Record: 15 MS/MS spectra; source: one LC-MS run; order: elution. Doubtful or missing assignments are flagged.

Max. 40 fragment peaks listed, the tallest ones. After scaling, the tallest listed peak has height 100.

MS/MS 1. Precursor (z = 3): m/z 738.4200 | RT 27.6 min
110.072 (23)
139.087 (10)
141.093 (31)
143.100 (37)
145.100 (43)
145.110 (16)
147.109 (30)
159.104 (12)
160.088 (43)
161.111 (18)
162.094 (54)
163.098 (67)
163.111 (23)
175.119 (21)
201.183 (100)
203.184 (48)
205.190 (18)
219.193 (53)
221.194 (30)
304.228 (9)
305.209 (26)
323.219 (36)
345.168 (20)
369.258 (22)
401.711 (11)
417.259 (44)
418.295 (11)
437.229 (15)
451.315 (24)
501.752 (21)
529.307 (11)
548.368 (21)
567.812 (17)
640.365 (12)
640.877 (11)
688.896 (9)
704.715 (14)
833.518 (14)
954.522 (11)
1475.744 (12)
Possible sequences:
1) (itraq8)-K(itraq8)PEDWDERPK(itraq8) isolated at M+1 | 0.70
Interpreted peaks: [(451.315, "y1 +K(itraq8)"), (548.368, "y2 +P"), (833.518, "y4 +ER"), (417.259, "y4²⁺"), (567.812, "y6²⁺ +WD"), (1475.744, "y9 +PED"), (369.258, "b1²⁺ +(itraq8)-K(itraq8)"), (305.209, "intact tag")]

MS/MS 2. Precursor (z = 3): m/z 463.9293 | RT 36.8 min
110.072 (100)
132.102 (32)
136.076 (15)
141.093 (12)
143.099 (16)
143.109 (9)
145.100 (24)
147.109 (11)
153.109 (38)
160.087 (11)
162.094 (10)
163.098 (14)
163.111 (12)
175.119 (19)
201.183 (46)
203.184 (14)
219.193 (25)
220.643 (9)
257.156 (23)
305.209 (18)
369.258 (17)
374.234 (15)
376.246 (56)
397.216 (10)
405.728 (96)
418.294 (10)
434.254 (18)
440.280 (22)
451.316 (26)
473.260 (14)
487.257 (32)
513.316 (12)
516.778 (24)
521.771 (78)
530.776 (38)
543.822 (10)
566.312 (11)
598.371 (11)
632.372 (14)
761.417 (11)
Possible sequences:
1) (itraq8)-RHPDYSVVL | 0.98
Protein's organism: Homo sapiens
Interpreted peaks: [(132.102, "y1 +L"), (598.371, "b2 +(itraq8)-RH"), (405.728, "b4²⁺ +PD"), (487.257, "b5²⁺ +Y"), (530.776, "b6²⁺ +S"), (397.216, "b4-NH3²⁺"), (521.771, "b6-H2O²⁺"), (110.072, "imm(H)"), (136.076, "imm(Y)"), (305.209, "intact tag")]

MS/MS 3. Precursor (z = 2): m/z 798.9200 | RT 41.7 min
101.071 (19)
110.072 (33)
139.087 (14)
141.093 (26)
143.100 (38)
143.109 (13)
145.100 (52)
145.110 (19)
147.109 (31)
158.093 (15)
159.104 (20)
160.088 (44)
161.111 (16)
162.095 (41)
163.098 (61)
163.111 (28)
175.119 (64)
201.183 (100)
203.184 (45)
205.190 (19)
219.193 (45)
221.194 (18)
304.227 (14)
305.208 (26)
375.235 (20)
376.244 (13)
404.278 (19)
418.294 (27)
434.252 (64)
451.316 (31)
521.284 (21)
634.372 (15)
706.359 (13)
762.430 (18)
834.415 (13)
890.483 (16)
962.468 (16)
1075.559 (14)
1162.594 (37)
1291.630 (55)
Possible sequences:
1) (itraq8)-ESLQQMAEVTR isolated at M+1 | 0.99
Protein's organism: Homo sapiens
Interpreted peaks: [(175.119, "y1 +R"), (375.235, "y3 +VT"), (706.359, "y6 +MAE"), (834.415, "y7 +Q"), (962.468, "y8 +Q"), (1075.559, "y9 +L"), (1162.594, "y10 +S"), (434.252, "b1 +(itraq8)-E"), (521.284, "b2 +S"), (634.372, "b3 +L"), (762.430, "b4 +Q"), (890.483, "b5 +Q"), (158.093, "y1-NH3"), (101.071, "imm(Q)")]

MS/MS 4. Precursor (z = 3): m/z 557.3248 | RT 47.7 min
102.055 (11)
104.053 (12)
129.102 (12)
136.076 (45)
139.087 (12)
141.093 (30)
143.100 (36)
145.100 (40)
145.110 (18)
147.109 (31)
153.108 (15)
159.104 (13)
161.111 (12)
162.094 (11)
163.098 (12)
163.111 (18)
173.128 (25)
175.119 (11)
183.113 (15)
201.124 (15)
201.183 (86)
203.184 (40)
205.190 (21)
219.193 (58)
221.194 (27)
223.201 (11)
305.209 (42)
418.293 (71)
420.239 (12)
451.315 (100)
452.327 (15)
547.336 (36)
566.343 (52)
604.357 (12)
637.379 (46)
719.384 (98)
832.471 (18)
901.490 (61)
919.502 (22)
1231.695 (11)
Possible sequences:
1) (itraq8)-LEGDLSLADK(itraq8) isolated at M+1 | 0.99
Protein's organism: Homo sapiens
Interpreted peaks: [(451.315, "y1 +K(itraq8)"), (566.343, "y2 +D"), (637.379, "y3 +A"), (418.293, "b1 +(itraq8)-L"), (547.336, "b2 +E"), (604.357, "b3 +G"), (719.384, "b4 +D"), (832.471, "b5 +L"), (919.502, "b6 +S"), (901.490, "b6-H2O"), (173.128, "LS-CO internal"), (183.113, "LS-H2O internal"), (201.124, "LS internal"), (102.055, "imm(E)"), (305.209, "intact tag")]

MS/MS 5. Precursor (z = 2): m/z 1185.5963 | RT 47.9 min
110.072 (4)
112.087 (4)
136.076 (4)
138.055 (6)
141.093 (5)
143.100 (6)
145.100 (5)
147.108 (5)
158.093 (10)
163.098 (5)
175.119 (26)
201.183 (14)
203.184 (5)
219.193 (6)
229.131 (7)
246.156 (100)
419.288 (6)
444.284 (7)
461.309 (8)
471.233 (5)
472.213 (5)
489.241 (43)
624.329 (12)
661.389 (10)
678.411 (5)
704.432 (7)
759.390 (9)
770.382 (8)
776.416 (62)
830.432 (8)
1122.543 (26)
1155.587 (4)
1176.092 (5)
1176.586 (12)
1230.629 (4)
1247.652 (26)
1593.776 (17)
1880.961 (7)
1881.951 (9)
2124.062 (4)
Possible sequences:
1) (itraq8)-RAEDGSVIDYELIDQDAR isolated at M+1 | 0.90
Protein's organism: Homo sapiens
Interpreted peaks: [(175.119, "y1 +R"), (246.156, "y2 +A"), (489.241, "y4 +QD"), (830.432, "y7 +LID"), (1122.543, "y9 +YE"), (1593.776, "y14"), (461.309, "b1 +(itraq8)-R"), (661.389, "b3 +AE"), (776.416, "b4 +D"), (1247.652, "b9"), (624.329, "b9²⁺"), (770.382, "b11²⁺ +YE"), (1880.961, "b14 +LID"), (158.093, "y1-NH3"), (229.131, "y2-NH3"), (471.233, "y4-H2O"), (472.213, "y4-NH3"), (759.390, "b4-NH3"), (1230.629, "b9-NH3"), (1176.092, "precursor-H2O²⁺"), (1176.586, "precursor-NH3²⁺"), (112.087, "imm(R-NH3)"), (136.076, "imm(Y)"), (1881.951, "b14 M+1")]

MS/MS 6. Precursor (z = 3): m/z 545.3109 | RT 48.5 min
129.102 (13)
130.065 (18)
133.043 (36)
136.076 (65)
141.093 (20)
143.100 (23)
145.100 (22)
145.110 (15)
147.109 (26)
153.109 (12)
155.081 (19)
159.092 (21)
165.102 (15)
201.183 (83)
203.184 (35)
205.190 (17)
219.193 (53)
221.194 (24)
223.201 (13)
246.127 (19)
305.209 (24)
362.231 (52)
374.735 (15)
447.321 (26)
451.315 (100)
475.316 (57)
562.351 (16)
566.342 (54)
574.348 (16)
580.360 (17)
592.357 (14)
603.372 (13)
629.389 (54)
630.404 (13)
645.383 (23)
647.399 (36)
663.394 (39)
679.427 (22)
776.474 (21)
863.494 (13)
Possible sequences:
1) (itraq8)-GLATFC(cam)LDK(itraq8) isolated at M+1 | 0.99
Interpreted peaks: [(451.315, "y1 +K(itraq8)"), (566.342, "y2 +D"), (679.427, "y3 +L"), (362.231, "b1 +(itraq8)-G"), (475.316, "b2 +L"), (647.399, "b4 +AT"), (629.389, "b4-H2O"), (447.321, "a2"), (133.043, "imm(C(cam))"), (305.209, "intact tag")]

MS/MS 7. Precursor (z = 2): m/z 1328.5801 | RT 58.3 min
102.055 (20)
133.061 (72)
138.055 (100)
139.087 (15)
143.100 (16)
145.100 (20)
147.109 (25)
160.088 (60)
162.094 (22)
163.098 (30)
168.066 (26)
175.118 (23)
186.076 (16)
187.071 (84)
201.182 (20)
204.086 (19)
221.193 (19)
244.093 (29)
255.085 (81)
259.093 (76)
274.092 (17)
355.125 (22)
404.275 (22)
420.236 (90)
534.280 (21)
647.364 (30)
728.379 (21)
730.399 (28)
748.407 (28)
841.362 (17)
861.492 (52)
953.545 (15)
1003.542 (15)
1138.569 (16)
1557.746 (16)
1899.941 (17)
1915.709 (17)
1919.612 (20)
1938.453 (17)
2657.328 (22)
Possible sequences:
1) (itraq8)-DNLTLWTSENQGDEGDAGEGEN isolated at M+1 | 0.85
Protein's organism: Homo sapiens
Interpreted peaks: [(133.061, "y1 +N"), (420.236, "b1 +(itraq8)-D"), (534.280, "b2 +N"), (647.364, "b3 +L"), (748.407, "b4 +T"), (861.492, "b5 +L"), (244.093, "y2-H2O"), (730.399, "b4-H2O"), (102.055, "imm(E)")]

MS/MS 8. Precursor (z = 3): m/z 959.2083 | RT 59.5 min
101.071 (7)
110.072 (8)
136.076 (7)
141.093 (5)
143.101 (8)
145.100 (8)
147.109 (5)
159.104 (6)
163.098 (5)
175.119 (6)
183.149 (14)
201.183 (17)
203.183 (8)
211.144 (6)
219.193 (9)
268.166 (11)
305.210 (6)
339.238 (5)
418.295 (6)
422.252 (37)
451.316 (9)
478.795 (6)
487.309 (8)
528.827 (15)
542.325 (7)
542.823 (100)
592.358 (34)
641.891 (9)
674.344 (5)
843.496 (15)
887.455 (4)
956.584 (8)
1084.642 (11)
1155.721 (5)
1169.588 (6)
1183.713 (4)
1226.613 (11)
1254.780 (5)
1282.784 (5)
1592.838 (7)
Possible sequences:
1) (itraq8)-RLPGDIQVVPIGVGPNANVQELER isolated at M+1 | 0.90
Protein's organism: Homo sapiens
Interpreted peaks: [(175.119, "y1 +R"), (674.344, "y5"), (887.455, "y7 +NV"), (1169.588, "y10 +PNA"), (1226.613, "y11 +G"), (1592.838, "y15"), (843.496, "b5"), (422.252, "b5²⁺"), (956.584, "b6 +I"), (478.795, "b6²⁺"), (1084.642, "b7 +Q"), (542.823, "b7²⁺"), (1183.713, "b8 +V"), (592.358, "b8²⁺"), (1282.784, "b9 +V"), (641.891, "b9²⁺"), (1155.721, "a8"), (1254.780, "a9"), (183.149, "LP-CO internal"), (211.144, "LP internal"), (268.166, "LPG internal"), (101.071, "imm(Q)"), (305.210, "intact tag")]

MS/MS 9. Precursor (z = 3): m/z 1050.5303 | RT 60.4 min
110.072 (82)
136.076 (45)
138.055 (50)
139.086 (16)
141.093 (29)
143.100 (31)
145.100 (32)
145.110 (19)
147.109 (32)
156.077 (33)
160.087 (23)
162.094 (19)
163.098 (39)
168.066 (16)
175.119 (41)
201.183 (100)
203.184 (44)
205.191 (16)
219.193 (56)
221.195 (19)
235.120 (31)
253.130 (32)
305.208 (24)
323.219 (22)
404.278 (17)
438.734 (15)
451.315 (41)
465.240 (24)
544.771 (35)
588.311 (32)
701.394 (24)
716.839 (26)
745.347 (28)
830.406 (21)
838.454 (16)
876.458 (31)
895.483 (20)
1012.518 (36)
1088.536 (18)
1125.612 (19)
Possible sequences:
1) (itraq8)-NWRDPDQTDGLGLSYLSSHIANVER isolated at M+2 | 0.90
Protein's organism: Homo sapiens
Interpreted peaks: [(175.119, "y1 +R"), (588.311, "y5"), (701.394, "y6 +I"), (838.454, "y7 +H"), (1012.518, "y9 +SS"), (1125.612, "y10 +L"), (876.458, "b4"), (438.734, "b4²⁺"), (1088.536, "b6 +PD"), (544.771, "b6²⁺"), (716.839, "b9²⁺ +QTD"), (745.347, "b10²⁺ +G"), (830.406, "b12²⁺ +LG"), (110.072, "imm(H)"), (136.076, "imm(Y)")]

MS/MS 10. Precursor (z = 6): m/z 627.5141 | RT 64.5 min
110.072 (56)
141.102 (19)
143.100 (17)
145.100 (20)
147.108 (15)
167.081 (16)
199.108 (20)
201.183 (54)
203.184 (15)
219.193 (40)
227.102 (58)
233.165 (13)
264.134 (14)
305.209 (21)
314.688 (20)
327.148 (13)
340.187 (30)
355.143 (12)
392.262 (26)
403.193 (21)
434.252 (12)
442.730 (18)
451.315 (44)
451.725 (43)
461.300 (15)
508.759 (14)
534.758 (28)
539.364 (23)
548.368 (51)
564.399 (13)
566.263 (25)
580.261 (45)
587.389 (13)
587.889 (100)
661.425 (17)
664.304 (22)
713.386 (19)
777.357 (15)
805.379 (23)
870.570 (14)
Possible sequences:
1) (itraq8)-THTC(cam)PPC(cam)PAPELLGGPSVFLFPPK(itraq8)PK(itraq8) isolated at M+3 | 0.60
Interpreted peaks: [(451.315, "y1 +K(itraq8)"), (548.368, "y2 +P"), (539.364, "y4²⁺ +PK(itraq8)"), (587.889, "y5²⁺ +P"), (392.262, "y5³⁺"), (661.425, "y6²⁺ +F"), (340.187, "PEL internal"), (355.143, "C(cam)PP internal"), (110.072, "imm(H)"), (305.209, "intact tag")]

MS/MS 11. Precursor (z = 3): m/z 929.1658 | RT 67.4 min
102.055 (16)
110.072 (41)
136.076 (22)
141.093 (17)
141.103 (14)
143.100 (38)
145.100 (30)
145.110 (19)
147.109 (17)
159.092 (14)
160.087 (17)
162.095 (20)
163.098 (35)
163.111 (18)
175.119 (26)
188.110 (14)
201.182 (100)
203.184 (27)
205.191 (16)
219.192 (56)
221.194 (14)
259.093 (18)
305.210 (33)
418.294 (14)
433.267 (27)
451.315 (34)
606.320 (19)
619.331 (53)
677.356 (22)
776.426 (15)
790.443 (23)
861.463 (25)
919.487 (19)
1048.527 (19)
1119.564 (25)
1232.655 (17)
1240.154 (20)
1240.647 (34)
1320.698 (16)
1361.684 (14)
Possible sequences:
1) (itraq8)-QADLEK(itraq8)EELAEELASSLSGR isolated at M+2 | 0.99
Protein's organism: Homo sapiens
Interpreted peaks: [(175.119, "y1 +R"), (160.087, "y3²⁺ +SG"), (606.320, "y6 +SSL"), (677.356, "y7 +A"), (790.443, "y8 +L"), (919.487, "y9 +E"), (1048.527, "y10 +E"), (1119.564, "y11 +A"), (1232.655, "y12 +L"), (1361.684, "y13 +E"), (433.267, "b1 +(itraq8)-Q"), (619.331, "b3 +AD"), (861.463, "b5 +LE"), (776.426, "b8²⁺ +K(itraq8)EE"), (102.055, "imm(E)")]

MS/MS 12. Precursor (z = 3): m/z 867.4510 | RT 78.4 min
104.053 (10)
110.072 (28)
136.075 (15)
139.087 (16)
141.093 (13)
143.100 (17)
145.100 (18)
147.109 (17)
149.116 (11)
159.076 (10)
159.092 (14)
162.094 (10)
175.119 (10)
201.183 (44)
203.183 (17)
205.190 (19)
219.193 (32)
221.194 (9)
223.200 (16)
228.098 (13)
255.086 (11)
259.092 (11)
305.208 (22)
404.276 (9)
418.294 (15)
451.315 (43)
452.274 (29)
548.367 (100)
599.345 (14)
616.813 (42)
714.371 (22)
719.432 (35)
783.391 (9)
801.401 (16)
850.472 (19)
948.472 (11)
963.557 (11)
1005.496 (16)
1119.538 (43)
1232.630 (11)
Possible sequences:
1) (itraq8)-FFDSFGNLSSASAIMGNPK(itraq8) isolated at M+2 | 0.99
Interpreted peaks: [(451.315, "y1 +K(itraq8)"), (548.367, "y2 +P"), (719.432, "y4 +GN"), (850.472, "y5 +M"), (963.557, "y6 +I"), (452.274, "b1 +(itraq8)-F"), (599.345, "b2 +F"), (714.371, "b3 +D"), (801.401, "b4 +S"), (948.472, "b5 +F"), (1005.496, "b6 +G"), (1119.538, "b7 +N"), (1232.630, "b8 +L"), (783.391, "b4-H2O"), (159.076, "SA internal"), (104.053, "imm(M)"), (305.208, "intact tag")]

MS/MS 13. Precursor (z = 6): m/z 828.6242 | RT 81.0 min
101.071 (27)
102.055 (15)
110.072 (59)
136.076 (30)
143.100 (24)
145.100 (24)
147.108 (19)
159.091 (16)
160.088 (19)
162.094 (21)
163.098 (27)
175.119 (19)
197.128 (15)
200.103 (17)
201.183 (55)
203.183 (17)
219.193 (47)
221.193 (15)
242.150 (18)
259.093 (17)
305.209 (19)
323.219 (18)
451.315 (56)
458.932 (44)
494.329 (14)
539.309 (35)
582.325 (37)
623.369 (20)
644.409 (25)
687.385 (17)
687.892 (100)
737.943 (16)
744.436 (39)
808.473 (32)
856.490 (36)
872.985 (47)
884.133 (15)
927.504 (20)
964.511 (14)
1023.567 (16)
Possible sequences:
1) (itraq8)-K(itraq8)LHEEEIQELQAQIQEQHVQIDVDVSK(itraq8)PDLTAALR isolated at M+3 | 0.45
2) (itraq8)-K(itraq8)LHEEEIQELQAQIQEQHVQ(deam)IDVDVSK(itraq8)PDLTAALR isolated at M+2 | 0.15
3) (itraq8)-K(itraq8)LHEEEIQELQAQIQ(deam)EQHVQIDVDVSK(itraq8)PDLTAALR isolated at M+2 | 0.05
4) (itraq8)-K(itraq8)LHEEEIQELQAQIQEQ(deam)HVQIDVDVSK(itraq8)PDLTAALR isolated at M+2 | 0.05
The extra dalton could be deamidation or an isotope peak.
Interpreted peaks (top candidate): [(175.119, "y1 +R"), (644.409, "y6"), (856.490, "y8 +PD"), (737.943, "y11²⁺ +VSK(itraq8)"), (494.329, "b3²⁺ +(itraq8)-K(itraq8)LH"), (623.369, "b5²⁺ +EE"), (687.892, "b6²⁺ +E"), (458.932, "b6³⁺"), (744.436, "b7²⁺ +I"), (808.473, "b8²⁺ +Q"), (539.309, "b8³⁺"), (872.985, "b9²⁺ +E"), (582.325, "b9³⁺"), (200.103, "QA internal"), (242.150, "IQ internal"), (259.093, "EE internal"), (101.071, "imm(Q)"), (102.055, "imm(E)"), (110.072, "imm(H)")]

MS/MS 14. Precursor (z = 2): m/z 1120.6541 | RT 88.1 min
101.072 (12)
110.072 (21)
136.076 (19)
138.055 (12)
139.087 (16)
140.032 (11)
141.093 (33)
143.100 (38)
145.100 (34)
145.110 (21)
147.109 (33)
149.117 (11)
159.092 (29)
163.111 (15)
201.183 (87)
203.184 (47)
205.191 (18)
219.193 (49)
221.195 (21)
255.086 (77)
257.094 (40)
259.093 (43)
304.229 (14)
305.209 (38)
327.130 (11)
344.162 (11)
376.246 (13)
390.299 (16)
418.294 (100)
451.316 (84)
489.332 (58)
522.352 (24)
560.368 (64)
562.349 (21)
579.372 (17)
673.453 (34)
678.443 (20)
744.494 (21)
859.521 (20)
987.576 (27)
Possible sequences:
1) (itraq8)-LAALADQWQFLVQK(itraq8) isolated at M+1 | 0.98
Protein's organism: Homo sapiens
Interpreted peaks: [(451.316, "y1 +K(itraq8)"), (579.372, "y2 +Q"), (678.443, "y3 +V"), (418.294, "b1 +(itraq8)-L"), (489.332, "b2 +A"), (560.368, "b3 +A"), (673.453, "b4 +L"), (744.494, "b5 +A"), (859.521, "b6 +D"), (987.576, "b7 +Q"), (562.349, "y2-NH3"), (390.299, "a1"), (101.072, "imm(Q)"), (159.092, "imm(W)"), (305.209, "intact tag")]

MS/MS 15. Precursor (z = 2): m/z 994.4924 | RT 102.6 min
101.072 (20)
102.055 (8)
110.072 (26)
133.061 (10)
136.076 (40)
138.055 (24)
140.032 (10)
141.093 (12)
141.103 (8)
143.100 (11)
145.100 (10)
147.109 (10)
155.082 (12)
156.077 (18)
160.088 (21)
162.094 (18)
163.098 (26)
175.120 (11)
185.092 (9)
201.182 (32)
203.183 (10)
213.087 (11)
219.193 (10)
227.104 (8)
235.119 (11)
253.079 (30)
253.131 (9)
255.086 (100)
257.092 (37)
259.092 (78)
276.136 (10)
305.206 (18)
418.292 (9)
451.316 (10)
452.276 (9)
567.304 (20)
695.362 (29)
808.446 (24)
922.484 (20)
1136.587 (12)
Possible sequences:
1) (itraq8)-FDGALNVDLTEFQTN | 0.99
Interpreted peaks: [(133.061, "y1 +N"), (452.276, "b1 +(itraq8)-F"), (567.304, "b2 +D"), (695.362, "b4 +GA"), (808.446, "b5 +L"), (922.484, "b6 +N"), (1136.587, "b8 +VD"), (101.072, "imm(Q)"), (102.055, "imm(E)")]

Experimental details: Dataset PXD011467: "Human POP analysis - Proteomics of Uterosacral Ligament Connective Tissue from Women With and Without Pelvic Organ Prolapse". The sample is from Homo sapiens. Recorded for this sample: material: uterosacral ligament connective tissue. Peptides were produced with trypsin as the protease. The instrument in this experiment was Q Exactive.